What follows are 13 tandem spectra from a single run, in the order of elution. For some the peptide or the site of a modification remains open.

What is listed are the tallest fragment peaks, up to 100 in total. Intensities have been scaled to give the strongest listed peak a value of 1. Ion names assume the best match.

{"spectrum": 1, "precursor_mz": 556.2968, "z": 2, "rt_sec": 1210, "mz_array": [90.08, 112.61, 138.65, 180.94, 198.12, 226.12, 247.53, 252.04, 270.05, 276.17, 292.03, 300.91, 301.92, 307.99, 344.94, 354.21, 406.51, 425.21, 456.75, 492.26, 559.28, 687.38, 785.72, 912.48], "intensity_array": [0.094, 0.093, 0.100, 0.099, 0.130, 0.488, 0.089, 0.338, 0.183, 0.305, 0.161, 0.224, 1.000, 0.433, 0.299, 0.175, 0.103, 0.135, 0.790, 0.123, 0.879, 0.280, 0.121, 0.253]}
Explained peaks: y2 = 276.17 | y5 = 559.28 | y6 = 687.38 | y8 = 912.48 | y8(2+) = 456.75 | y9(2+) = 492.26 | b5 = 425.21 | internal PQ-28 = 198.12 | internal PQ = 226.12 | internal PQK = 354.21
ID: AGAPQKPGETR (0.99)
Monoisotopic mass: 1110.5782 Da
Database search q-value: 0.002
Source protein: L-lactate dehydrogenase 2 (ldh2, P65258)
Order taken from the database: A1-G2, P4-Q5, P7-E9, T10-R11

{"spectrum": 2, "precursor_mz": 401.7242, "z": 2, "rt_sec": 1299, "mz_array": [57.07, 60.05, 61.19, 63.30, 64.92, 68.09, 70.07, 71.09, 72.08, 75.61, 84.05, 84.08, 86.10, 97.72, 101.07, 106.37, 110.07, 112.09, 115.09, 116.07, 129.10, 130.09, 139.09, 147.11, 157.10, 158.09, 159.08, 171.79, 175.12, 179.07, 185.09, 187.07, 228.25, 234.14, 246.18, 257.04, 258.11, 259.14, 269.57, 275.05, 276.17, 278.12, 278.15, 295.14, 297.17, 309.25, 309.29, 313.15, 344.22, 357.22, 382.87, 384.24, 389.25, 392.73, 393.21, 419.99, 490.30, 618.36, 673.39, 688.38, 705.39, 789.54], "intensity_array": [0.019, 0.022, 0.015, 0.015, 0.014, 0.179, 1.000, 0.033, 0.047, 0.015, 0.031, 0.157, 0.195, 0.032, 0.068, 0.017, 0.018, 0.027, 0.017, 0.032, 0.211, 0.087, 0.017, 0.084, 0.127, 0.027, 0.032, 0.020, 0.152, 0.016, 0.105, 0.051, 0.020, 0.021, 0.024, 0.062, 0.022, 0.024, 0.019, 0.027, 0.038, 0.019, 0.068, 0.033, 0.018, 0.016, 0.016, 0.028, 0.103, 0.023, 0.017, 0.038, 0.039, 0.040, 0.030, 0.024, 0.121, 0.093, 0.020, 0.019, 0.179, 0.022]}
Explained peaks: y1 = 175.12 | y2 = 276.17 | y3 = 389.25 | y4 = 490.30 | y5 = 618.36 | y6 = 705.39 | b2 = 185.09 | b3 = 313.15 | y1-17 = 158.09 | y2-17 = 259.14 | b3-18 = 295.14 | a2 = 157.10 | precursor-17(2+) = 393.21 | imm S = 60.05 | imm P = 70.07 | imm Q-17 = 84.05 | imm L/I = 86.10 | imm Q = 101.07 | imm R-17 = 112.09
ID: PSQTITR (0.99)
Monoisotopic mass: 801.4345 Da
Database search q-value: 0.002
Source protein: Alkyl hydroperoxide reductase C (ahpC, P0A0B5)
Order taken from the database: none

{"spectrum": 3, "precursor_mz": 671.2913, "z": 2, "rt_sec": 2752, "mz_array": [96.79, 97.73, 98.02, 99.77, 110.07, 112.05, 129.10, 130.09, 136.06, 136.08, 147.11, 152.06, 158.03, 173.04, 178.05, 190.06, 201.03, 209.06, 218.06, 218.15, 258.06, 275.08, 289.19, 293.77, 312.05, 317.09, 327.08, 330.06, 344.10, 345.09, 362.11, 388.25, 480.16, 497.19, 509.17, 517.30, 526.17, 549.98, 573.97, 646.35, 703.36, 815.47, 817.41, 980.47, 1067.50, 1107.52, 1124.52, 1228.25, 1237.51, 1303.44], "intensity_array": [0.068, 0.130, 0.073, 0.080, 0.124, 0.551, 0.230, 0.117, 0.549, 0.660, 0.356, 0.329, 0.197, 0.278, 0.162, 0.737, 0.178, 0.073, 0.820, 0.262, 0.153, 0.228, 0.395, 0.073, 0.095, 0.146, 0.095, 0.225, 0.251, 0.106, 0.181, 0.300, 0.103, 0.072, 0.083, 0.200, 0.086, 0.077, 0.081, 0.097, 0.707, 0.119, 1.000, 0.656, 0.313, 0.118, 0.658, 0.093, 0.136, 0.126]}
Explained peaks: y1 = 147.11 | y2 = 218.15 | y3 = 289.19 | y4 = 388.25 | y5 = 517.30 | y7 = 703.36 | y8 = 817.41 | y9 = 980.47 | y10 = 1067.50 | y11 = 1124.52 | b2 = 218.06 | b3 = 275.08 | b4 = 362.11 | y1-18 = 129.10 | y1-17 = 130.09 | b2-17 = 201.03 | b3-17 = 258.06 | b4-18 = 344.10 | b4-17 = 345.09 | a2 = 190.06 | imm Y = 136.08
ID: NCGSYNGEEVAAK (0.99)
Monoisotopic mass: 1340.5667 Da
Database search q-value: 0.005
Source protein: Large ribosomal subunit protein bL32 (rpmF, P66209)
Order taken from the database: N1-C2, G7-E8

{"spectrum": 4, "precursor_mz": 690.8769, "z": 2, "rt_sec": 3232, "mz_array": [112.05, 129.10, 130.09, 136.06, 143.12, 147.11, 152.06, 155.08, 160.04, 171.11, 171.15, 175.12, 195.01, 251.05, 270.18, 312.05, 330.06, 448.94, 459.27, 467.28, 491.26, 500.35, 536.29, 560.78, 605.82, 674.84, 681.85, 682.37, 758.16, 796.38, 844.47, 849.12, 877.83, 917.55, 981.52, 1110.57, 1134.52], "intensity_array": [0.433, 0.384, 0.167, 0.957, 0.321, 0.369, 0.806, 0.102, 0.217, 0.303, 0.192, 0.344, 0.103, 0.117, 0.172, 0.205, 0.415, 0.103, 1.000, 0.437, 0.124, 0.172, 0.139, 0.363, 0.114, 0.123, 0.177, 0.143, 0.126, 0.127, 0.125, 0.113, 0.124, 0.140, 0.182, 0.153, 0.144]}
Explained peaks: y1 = 147.11 | y7 = 844.47 | y8 = 981.52 | y9 = 1110.57 | b2 = 171.11 | b3 = 270.18 | b5 = 536.29 | b10(2+) = 560.78 | y1-18 = 129.10 | y1-17 = 130.09 | a2 = 143.12 | precursor-17(2+) = 681.85
ID: AVVEHARENNLK isolated at M+1 (0.99)
Monoisotopic mass: 1378.7317 Da
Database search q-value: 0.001
Order taken from the database: A1-V2, A6-N10

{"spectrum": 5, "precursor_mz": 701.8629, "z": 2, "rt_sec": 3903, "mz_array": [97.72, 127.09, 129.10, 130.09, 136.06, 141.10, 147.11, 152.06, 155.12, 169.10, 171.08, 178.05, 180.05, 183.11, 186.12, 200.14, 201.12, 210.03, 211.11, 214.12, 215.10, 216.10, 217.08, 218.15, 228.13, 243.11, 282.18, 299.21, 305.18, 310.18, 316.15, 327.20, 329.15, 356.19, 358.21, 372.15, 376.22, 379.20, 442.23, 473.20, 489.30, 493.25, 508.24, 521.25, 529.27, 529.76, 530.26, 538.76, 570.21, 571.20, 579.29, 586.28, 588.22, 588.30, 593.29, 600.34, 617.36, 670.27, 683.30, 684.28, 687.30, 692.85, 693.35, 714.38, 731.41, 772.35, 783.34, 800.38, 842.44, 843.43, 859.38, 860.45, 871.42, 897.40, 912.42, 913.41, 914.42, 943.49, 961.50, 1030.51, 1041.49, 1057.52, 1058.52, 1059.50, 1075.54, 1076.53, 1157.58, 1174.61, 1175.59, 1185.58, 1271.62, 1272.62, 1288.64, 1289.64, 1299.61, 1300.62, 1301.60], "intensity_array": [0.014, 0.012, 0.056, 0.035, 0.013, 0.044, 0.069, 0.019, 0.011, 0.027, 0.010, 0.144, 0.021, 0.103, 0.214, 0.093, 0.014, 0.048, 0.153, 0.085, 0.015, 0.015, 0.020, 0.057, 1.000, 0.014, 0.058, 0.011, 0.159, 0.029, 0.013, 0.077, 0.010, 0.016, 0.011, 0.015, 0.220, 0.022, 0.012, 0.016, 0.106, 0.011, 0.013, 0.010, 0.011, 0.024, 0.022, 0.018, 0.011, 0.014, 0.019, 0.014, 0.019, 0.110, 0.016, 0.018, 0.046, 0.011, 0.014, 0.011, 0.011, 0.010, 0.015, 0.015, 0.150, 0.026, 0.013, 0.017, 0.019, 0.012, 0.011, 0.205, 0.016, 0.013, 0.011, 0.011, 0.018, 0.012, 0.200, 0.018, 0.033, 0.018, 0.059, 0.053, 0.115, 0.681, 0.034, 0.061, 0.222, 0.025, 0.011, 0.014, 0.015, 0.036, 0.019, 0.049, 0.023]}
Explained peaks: y1 = 147.11 | y2 = 218.15 | y3 = 305.18 | y4 = 376.22 | y5 = 489.30 | y6 = 617.36 | y7 = 731.41 | y8 = 860.45 | y9 = 961.50 | y10 = 1076.53 | y10(2+) = 538.76 | y11 = 1175.59 | y11(2+) = 588.30 | y12 = 1289.64 | b2 = 228.13 | b3 = 327.20 | b4 = 442.23 | b8 = 914.42 | b11 = 1185.58 | y1-18 = 129.10 | y1-17 = 130.09 | y2-17 = 201.12 | y4-18 = 358.21 | y6-17 = 600.34 | y7-17 = 714.38 | y8-18 = 842.44 | y8-17 = 843.43 | y9-18 = 943.49 | y10-18 = 1058.52 | y10-17 = 1059.50 | y10-18(2+) = 529.76 | y11-18 = 1157.58 | y11-18(2+) = 579.29 | y12-18 = 1271.62 | y12-17 = 1272.62 | b2-17 = 211.11 | b3-17 = 310.18 | b8-17 = 897.40 | a2 = 200.14 | a3 = 299.21 | precursor-17(2+) = 693.35 | internal NV-28 = 186.12 | internal NV = 214.12 | internal VN[Deamidated] = 215.10 | internal N[Deamidated]T = 217.08 | internal NQ = 243.11 | internal VN[Deamidated]T = 316.15 | internal NVN[Deamidated] = 329.15 | internal NQI = 356.19 | internal ENQ = 372.15 | internal TENQ = 473.20
ID: INVN[Deamidated]TENQIASAK (0.99)
Monoisotopic mass: 1401.7100 Da
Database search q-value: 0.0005
Source protein: Fructose-bisphosphate aldolase (fba, P67477)
Order taken from the database: none

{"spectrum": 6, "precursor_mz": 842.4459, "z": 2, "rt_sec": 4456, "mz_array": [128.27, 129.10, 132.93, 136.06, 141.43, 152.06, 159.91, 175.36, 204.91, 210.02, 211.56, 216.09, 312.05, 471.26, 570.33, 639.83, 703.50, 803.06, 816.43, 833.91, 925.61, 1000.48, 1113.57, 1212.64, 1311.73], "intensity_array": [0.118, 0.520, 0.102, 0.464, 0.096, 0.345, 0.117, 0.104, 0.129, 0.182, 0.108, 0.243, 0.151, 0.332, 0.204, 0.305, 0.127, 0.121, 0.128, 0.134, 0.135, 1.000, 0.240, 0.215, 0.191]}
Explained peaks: y9 = 1000.48 | y10 = 1113.57 | y11 = 1212.64 | b5 = 471.26 | b6 = 570.33
ID: DGAKVVIPNDVSNQAR isolated at M+1 (0.90)
Monoisotopic mass: 1681.8747 Da
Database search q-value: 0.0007
Order taken from the database: D1-V5, P8-R16

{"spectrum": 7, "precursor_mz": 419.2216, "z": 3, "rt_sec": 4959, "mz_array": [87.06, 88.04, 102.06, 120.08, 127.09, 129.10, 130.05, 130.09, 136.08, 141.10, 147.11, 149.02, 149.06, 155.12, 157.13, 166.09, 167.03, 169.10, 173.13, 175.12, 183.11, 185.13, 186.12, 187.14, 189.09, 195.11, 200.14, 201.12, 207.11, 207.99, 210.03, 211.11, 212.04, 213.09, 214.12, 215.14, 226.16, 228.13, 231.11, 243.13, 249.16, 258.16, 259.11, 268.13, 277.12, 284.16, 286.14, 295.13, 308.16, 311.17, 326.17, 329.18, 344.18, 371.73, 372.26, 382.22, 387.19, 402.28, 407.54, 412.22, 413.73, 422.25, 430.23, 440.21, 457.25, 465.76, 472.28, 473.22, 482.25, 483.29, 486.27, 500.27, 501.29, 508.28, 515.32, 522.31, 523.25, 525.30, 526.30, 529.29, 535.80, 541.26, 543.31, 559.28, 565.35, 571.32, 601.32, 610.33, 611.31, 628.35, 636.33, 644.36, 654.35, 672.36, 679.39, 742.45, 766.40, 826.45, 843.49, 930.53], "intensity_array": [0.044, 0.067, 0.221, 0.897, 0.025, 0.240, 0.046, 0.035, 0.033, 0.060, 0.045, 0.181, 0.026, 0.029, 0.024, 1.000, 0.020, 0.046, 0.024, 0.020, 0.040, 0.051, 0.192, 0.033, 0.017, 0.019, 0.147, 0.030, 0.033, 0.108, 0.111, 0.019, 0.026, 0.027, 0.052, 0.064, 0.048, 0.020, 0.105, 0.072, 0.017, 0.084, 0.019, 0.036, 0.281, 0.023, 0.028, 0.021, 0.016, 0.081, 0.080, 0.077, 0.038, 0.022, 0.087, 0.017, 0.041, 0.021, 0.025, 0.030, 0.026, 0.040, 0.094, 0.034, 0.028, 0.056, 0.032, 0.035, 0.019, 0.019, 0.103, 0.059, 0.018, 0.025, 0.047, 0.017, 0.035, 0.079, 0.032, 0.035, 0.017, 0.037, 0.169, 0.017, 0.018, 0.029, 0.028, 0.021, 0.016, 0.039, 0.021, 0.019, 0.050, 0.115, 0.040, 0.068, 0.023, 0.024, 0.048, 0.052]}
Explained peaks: y1 = 147.11 | y3 = 402.28 | y4 = 565.35 | y5 = 679.39 | y6 = 826.45 | y6(2+) = 413.73 | y7(2+) = 457.25 | b2 = 228.13 | y1-18 = 129.10 | y1-17 = 130.09 | b2-17 = 211.11 | a1 = 87.06 | a2 = 200.14 | imm F = 120.08 | imm Y = 136.08
ID: NLN[Deamidated]SFNYVRK (0.60); alternatively NLNSFNYVRK isolated at M+1 (0.10)

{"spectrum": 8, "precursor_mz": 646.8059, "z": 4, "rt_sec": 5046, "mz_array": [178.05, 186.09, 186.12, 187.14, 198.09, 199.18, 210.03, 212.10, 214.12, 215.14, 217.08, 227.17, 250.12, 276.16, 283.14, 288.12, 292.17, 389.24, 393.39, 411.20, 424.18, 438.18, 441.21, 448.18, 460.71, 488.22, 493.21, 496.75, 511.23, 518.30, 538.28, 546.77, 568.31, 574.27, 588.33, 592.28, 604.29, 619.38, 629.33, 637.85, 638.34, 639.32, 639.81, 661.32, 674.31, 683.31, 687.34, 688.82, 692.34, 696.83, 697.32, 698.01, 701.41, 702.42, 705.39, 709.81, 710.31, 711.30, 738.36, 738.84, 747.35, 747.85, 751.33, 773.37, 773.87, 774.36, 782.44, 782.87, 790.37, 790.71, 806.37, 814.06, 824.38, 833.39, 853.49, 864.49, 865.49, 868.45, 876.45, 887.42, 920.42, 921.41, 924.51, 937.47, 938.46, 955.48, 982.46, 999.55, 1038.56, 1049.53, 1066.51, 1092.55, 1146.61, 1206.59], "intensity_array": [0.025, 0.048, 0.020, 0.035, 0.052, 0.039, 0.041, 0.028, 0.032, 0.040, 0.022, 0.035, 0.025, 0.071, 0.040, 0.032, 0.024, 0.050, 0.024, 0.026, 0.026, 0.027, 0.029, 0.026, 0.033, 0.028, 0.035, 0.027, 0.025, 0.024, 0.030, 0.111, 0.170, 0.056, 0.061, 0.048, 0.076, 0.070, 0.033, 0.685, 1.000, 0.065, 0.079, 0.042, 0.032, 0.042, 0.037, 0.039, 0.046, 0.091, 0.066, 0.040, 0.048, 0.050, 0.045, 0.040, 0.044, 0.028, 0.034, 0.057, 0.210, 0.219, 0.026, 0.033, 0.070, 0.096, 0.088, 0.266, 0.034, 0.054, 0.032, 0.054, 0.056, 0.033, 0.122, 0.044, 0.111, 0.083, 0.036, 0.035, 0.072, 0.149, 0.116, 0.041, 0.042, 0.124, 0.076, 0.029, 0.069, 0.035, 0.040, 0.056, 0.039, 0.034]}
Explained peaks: y6 = 705.39 | y7 = 868.45 | y8 = 955.48 | y9 = 1092.55 | y9(2+) = 546.77 | y10 = 1206.59 | y11(2+) = 639.32 | y12(2+) = 696.83 | y13(2+) = 747.35 | y14(2+) = 782.87 | y18(2+) = 982.46 | y19(3+) = 698.01 | y21(3+) = 790.37 | y22(3+) = 814.06 | b5 = 493.21 | b7 = 692.34 | b8 = 806.37 | b9 = 921.41 | y8-18 = 937.47 | y8-17 = 938.46 | y13-18(2+) = 738.36 | y13-17(2+) = 738.84 | y14-18(2+) = 773.87 | y14-17(2+) = 774.36 | b3-18 = 198.09 | internal ATD = 288.12 | internal DANH = 438.18 | y13(2+) iso1 = 747.85 | y21(3+) iso1 = 790.71
ID: GSANYKANN[Deamidated]VATDANHSYTSRVDK (0.70); alternatively GSANYKAN[Deamidated]NVATDANHSYTSRVDK (0.20)
Source protein: UPF0478 protein SAV1739 (SAV1739, Q99TC5)

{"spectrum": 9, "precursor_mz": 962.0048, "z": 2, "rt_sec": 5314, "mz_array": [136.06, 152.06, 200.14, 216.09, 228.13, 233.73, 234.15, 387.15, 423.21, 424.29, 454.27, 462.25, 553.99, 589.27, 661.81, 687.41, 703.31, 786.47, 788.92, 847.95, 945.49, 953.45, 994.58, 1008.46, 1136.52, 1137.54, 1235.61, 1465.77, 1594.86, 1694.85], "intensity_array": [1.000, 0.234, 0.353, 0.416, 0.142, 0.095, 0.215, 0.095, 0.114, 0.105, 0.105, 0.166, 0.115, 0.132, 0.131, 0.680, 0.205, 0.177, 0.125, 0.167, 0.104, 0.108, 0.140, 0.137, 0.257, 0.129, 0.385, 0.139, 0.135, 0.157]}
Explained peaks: y2 = 234.15 | y4 = 462.25 | y6 = 687.41 | y7 = 786.47 | y9 = 994.58 | y13 = 1465.77 | y15 = 1694.85 | y15(2+) = 847.95 | b2 = 228.13 | b10 = 1136.52 | b11 = 1235.61 | a2 = 200.14 | internal PKLD = 454.27
ID: NITQDQDIHAVPKLDSK isolated at M+1 (0.90)
Monoisotopic mass: 1920.9905 Da
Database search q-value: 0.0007
Source protein: UPF0457 protein SAV2173 (SAV2173, Q931G8)
Order taken from the database: N1-I2, T3-Q4, D5-I8, H9-A10, P12-K13, L14-D15, S16-K17

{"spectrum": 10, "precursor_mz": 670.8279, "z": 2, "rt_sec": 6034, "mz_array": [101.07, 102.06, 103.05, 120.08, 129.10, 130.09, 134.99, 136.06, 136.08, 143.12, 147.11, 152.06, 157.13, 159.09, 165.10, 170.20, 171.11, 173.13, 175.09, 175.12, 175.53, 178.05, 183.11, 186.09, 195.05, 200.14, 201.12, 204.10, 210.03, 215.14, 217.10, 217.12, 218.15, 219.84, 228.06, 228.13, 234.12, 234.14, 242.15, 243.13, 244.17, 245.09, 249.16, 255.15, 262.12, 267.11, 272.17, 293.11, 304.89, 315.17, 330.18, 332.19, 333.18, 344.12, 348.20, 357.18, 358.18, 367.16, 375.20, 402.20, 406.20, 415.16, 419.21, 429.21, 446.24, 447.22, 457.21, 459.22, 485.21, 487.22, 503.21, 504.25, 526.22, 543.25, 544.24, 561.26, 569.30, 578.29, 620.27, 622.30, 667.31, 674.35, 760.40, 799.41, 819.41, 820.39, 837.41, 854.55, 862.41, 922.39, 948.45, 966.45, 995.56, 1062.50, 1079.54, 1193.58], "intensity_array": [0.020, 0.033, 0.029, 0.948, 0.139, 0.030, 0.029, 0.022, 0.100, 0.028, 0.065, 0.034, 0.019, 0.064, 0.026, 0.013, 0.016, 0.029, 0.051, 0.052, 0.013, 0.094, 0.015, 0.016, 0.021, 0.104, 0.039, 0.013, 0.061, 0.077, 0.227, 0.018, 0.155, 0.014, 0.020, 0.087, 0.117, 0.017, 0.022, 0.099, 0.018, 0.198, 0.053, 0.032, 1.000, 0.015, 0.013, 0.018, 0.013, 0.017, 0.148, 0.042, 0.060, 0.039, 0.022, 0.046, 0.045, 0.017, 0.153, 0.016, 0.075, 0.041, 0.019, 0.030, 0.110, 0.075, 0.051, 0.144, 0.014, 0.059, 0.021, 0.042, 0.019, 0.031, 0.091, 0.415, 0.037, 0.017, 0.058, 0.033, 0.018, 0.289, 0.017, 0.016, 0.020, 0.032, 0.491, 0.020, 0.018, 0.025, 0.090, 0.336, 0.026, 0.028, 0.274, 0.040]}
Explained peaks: y1 = 147.11 | y2 = 218.15 | y3 = 332.19 | y4 = 446.24 | y5 = 561.26 | y6 = 674.35 | y7 = 837.41 | y7(2+) = 419.21 | y8 = 966.45 | y9 = 1079.54 | y10 = 1193.58 | b2 = 262.12 | b3 = 375.20 | b4 = 504.25 | b5 = 667.31 | y1-18 = 129.10 | y1-17 = 130.09 | y2-18 = 200.14 | y2-17 = 201.12 | y3-17 = 315.17 | y4-17 = 429.21 | y5-17 = 544.24 | y7-17 = 820.39 | y8-18 = 948.45 | y9-17 = 1062.50 | b2-17 = 245.09 | b3-17 = 358.18 | b4-17 = 487.22 | a2 = 234.12 | internal LE-28 = 215.14 | internal NL = 228.13 | internal LE = 243.13 | internal EY = 293.11 | internal N[Deamidated]NN = 344.12 | internal LEY = 406.20 | internal N[Deamidated]NNA = 415.16 | internal IN[Deamidated]NN = 457.21 | imm E = 102.06 | imm F = 120.08 | imm Y = 136.08
ID: FNLEYIN[Deamidated]NNAK (0.40); alternatively FNLEYINNN[Deamidated]AK (0.30); alternatively FNLEYINN[Deamidated]NAK (0.25)

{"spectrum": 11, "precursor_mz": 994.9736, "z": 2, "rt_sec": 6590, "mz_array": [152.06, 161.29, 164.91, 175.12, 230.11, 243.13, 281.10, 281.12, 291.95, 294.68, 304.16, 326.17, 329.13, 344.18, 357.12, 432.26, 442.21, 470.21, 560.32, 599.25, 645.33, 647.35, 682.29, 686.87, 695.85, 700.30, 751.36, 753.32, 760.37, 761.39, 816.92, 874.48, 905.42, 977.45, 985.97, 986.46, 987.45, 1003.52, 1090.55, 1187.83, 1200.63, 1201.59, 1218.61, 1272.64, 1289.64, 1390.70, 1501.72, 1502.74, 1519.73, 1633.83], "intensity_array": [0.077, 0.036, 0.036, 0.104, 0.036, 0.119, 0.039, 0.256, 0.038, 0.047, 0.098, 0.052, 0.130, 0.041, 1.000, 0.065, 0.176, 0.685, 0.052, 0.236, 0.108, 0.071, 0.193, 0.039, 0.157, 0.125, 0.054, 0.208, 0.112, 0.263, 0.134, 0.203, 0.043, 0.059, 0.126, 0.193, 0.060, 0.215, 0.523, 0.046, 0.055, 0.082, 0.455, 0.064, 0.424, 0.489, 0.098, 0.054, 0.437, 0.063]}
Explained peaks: y1 = 175.12 | y2 = 304.16 | y3 = 432.26 | y4 = 560.32 | y5 = 647.35 | y6 = 761.39 | y7 = 874.48 | y8 = 1003.52 | y9 = 1090.55 | y10 = 1218.61 | y11 = 1289.64 | y11(2+) = 645.33 | y12 = 1390.70 | y12(2+) = 695.85 | y13 = 1519.73 | y13(2+) = 760.37 | y14(2+) = 816.92 | b4 = 357.12 | b5 = 470.21 | b6 = 599.25 | b7 = 700.30 | y10-17 = 1201.59 | y13-18 = 1501.72 | y13-18(2+) = 751.36 | b7-18 = 682.29 | b8-18 = 753.32 | a4 = 329.13 | a5 = 442.21 | precursor-18(2+) = 985.97 | precursor-17(2+) = 986.46 | internal IE = 243.13 | internal IET-18 = 326.17 | internal IET = 344.18
ID: AN[Ammonia-loss]GMIETAQSEINSQKER (0.70)

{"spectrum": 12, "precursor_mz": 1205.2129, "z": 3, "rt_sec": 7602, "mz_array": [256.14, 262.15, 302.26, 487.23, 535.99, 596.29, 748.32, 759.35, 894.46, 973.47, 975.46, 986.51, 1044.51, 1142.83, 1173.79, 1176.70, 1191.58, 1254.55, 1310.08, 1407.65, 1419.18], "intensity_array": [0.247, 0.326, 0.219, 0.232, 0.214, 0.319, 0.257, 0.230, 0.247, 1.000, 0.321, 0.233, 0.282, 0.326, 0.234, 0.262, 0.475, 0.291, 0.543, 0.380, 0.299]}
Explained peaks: y2 = 262.15 | y6 = 748.32 | y8 = 973.47 | y8(2+) = 487.23 | y9 = 1044.51 | y10 = 1191.58 | y10(2+) = 596.29 | y12 = 1407.65 | y17(2+) = 975.46 | y22(2+) = 1254.55 | y23-17(2+) = 1310.08 | b7-18 = 759.35 | a2 = 256.14
ID: WPGSYSVSIQNVDDN[Deamidated]NNTNVTDFAPKNQDESR isolated at M+1 (0.25); alternatively WPGSYSVSIQNVDDNN[Deamidated]NTNVTDFAPKNQDESR isolated at M+1 (0.15); alternatively WPGSYSVSIQN[Deamidated]VDDNNNTNVTDFAPKNQDESR isolated at M+1 (0.15); alternatively WPGSYSVSIQNVDDNNN[Deamidated]TNVTDFAPKNQDESR isolated at M+1 (0.15)

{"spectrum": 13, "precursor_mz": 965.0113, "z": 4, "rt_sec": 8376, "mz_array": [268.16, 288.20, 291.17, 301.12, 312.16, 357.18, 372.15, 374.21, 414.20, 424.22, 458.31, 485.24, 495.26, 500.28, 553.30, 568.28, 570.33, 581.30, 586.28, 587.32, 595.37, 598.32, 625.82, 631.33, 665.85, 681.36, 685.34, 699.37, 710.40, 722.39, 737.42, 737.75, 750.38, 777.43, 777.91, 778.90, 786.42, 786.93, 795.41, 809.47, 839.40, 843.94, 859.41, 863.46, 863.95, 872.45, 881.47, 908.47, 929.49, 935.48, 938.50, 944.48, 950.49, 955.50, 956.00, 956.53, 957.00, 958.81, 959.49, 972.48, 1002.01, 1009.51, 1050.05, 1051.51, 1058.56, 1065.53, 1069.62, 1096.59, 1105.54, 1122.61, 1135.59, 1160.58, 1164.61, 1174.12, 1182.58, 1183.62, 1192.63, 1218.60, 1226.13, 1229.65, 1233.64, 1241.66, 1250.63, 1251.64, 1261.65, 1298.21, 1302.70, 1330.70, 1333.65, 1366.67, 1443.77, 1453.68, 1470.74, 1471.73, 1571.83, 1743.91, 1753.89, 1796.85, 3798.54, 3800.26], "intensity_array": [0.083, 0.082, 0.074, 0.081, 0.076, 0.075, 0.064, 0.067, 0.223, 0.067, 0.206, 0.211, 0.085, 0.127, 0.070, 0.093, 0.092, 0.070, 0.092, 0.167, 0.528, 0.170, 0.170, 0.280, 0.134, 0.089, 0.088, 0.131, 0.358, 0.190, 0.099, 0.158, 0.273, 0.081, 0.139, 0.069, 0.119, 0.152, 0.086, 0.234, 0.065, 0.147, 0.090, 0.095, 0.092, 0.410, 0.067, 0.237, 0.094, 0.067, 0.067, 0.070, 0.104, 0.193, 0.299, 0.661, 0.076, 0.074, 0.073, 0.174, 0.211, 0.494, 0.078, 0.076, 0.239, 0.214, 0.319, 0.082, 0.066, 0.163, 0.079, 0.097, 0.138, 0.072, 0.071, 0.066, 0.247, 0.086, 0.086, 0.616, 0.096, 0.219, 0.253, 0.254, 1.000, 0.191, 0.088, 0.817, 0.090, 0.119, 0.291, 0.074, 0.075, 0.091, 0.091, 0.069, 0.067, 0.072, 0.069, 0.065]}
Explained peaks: y4 = 500.28 | y5 = 587.32 | y6 = 750.38 | y7 = 863.46 | y8 = 950.49 | y9 = 1065.53 | y10 = 1164.61 | y11 = 1261.65 | y11(2+) = 631.33 | b18(2+) = 944.48 | b19(2+) = 1002.01 | b20(2+) = 1058.56 | b24(2+) = 1241.66 | b25(2+) = 1298.21 | b18-18(2+) = 935.48 | b20-17(2+) = 1050.05 | b23-17(2+) = 1183.62 | internal PIG = 268.16 | internal PVD = 312.16 | internal EQN = 372.15
ID: LVANKGRGYALAEQNNTSDLPIGVIPVDSLYSPVER isolated at M+1 (0.90)
Monoisotopic mass: 3855.0167 Da
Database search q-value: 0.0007
Source protein: DNA-directed RNA polymerase subunit alpha (rpoA, P66705)
Order taken from the database: L1-S18, P21-V24, P33-R36

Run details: Source organism: Staphylococcus aureus. The study examines how the atypical small RNA RsaC of Staphylococcus aureus controls the oxidative stress response, manganese import and nutritional immunity. Label-free proteomics compared cytoplasmic proteins of tested strains grown for 6 h in BHI or in manganese-depleted (chelex-treated) BHI with or without added MnCl2. Experimental condition: material: cytoplasmic proteins; method: label-free nanoLC-MS/MS. Digestion protease: trypsin.